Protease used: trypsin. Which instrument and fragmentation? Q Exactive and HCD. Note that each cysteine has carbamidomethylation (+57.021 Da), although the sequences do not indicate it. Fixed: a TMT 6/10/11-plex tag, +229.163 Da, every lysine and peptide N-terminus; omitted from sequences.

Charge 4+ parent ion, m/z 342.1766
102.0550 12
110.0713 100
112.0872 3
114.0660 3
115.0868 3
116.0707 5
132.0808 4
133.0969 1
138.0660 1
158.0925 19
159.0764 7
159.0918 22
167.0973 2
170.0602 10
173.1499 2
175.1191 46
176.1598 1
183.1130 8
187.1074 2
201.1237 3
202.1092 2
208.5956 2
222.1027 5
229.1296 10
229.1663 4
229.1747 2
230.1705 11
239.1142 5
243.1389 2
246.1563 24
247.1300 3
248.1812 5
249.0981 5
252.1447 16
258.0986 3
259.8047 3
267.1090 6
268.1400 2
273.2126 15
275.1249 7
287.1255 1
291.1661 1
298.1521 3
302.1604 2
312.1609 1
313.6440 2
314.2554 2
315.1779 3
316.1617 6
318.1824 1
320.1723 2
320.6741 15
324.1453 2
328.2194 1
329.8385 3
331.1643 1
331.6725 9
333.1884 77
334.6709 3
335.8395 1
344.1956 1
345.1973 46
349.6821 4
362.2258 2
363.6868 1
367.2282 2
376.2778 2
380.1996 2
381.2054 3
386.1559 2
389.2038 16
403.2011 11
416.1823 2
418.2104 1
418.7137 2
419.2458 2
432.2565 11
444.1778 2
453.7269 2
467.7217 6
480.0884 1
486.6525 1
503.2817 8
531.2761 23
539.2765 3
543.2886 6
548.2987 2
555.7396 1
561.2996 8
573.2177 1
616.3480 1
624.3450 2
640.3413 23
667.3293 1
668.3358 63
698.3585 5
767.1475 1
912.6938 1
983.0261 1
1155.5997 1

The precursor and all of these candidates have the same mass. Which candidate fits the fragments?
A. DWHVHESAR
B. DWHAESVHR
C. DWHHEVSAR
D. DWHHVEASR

DWHHEVSAR, choice C. Count the b and y ions that match: 12 for A, 8 for B, 15 for C and 13 for D.

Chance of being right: 99%
Annotated peaks: 102.0550 (imm. E), 110.0713 (imm. H), 112.0872 (imm. R-NH3), 158.0925 (y1-NH3), 159.0764 (int(SA)), 159.0918 (imm. W), 167.0973 (y3++), 175.1191 (y1), 187.1074 (int(VS)), 229.1296 (y2-NH3), 230.1705 (whole tag), 239.1142 (int(HE-CO)), 246.1563 (y2), 247.1300 (int(HH-CO)), 249.0981 (int(HE-H2O)), 267.1090 (int(HE)), 275.1249 (int(HH)), 315.1779 (y3-H2O), 316.1617 (y3-NH3), 324.1453 (int(WH)), 333.1884 (y3), 334.6709 (b3++), 345.1973 (b1), 349.6821 (y6++), 403.2011 (b4++), 418.2104 (y7++), 432.2565 (y4), 467.7217 (b5++), 503.2817 (a2), 531.2761 (b2), 543.2886 (y5-H2O), 561.2996 (y5), 640.3413 (a3), 668.3358 (b3), 698.3585 (y6)